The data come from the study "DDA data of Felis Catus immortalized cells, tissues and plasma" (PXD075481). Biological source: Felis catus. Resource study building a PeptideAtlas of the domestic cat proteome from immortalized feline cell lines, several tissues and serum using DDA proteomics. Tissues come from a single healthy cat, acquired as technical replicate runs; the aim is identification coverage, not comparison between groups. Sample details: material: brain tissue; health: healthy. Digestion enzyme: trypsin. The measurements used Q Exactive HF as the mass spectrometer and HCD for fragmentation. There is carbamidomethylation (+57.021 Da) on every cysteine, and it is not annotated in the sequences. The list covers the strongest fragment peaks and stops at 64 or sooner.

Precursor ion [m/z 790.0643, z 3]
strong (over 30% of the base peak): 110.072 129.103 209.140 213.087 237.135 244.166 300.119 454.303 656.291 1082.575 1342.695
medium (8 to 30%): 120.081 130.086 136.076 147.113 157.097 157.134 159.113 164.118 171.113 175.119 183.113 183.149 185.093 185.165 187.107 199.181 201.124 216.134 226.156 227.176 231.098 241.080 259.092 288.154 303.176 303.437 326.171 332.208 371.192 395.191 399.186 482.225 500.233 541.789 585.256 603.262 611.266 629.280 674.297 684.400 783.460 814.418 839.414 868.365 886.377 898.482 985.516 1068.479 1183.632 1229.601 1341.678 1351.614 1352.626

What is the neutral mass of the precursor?
The calculation (m/z − 1.00728) × 3 returns 2367.171 Da.

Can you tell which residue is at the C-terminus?
K, that is, lysine.

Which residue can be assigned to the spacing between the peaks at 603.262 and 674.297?
Subtraction gives 71.035, which matches the residue mass of alanine (A) (71.037).

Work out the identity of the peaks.
129.10 [y1-H2O]; 130.09 [y1-NH3]; 147.11 [y1]; 226.16 [y2-H2O]; 231.10 [a2]; 241.08 [b2-H2O]; 244.17 [y2]; 259.09 [b2]; 288.15 [SVT internal]; 300.12 [PSD internal]; 326.17 [PDI internal]; 399.19 [PSDV internal]; 454.30 [y4]; 500.23 [b9++]; 541.79 [y10++]; 585.26 [b5-H2O]; 603.26 [b5]; 629.28 [PSDVTE internal]; 656.29 [b6-H2O]; 674.30 [b6]; 684.40 [y6]; 783.46 [y7]; 868.37 [b8-H2O]; 886.38 [b8]; 898.48 [y8]; 985.52 [y9]; 1068.48 [b10-H2O]; 1082.58 [y10]; 1183.63 [y11]

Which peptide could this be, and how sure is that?
EESKEAPDISVTPSDVTEPLPK, almost certain, 99%

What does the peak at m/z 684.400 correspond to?
m/z 684.400 is labelled y6, which refers to the last 6 residues (TEPLPK), charge 1+.